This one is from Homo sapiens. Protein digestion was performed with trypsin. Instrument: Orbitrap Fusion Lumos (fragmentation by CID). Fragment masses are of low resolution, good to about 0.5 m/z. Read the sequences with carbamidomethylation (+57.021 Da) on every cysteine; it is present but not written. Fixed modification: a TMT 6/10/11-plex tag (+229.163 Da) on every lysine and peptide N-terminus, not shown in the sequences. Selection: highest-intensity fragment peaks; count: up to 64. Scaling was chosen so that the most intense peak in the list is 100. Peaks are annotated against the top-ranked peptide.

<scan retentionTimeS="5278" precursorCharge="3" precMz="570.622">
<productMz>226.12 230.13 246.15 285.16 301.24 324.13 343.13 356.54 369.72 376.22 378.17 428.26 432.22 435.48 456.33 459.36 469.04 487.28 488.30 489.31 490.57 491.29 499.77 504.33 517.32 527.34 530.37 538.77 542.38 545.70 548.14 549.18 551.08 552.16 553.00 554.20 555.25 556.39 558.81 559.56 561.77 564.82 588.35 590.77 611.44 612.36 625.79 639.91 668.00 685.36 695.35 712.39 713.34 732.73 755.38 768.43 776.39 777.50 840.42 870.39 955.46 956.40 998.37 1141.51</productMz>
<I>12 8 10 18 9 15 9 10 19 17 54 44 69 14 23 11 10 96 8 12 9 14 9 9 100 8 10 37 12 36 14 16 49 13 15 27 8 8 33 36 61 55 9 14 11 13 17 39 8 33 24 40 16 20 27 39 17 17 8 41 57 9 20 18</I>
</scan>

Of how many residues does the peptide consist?
Residues: 11.

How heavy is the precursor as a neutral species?
1708.844 Da = 3 × (m/z − 1.00728).

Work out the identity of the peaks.
y2 (246.15), y3 (432.22), y5 (755.38), y5++ (378.17), y6 (870.39), y7 (998.37), y7++ (499.77), y9++ (612.36), b2 (487.28), b4 (712.39), b5 (840.42), b6 (955.46), b7 (1141.51), b8++ (639.91), b9++ (732.73), b10++ (768.43), b4-NH3 (695.35), a2 (459.36), a3 (556.39), p-H2O+++ (564.82), b2 13C (488.30), b4 13C (713.34), b6 13C (956.40)

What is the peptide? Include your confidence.
WAPQQDWHWAR
Conf.: 99%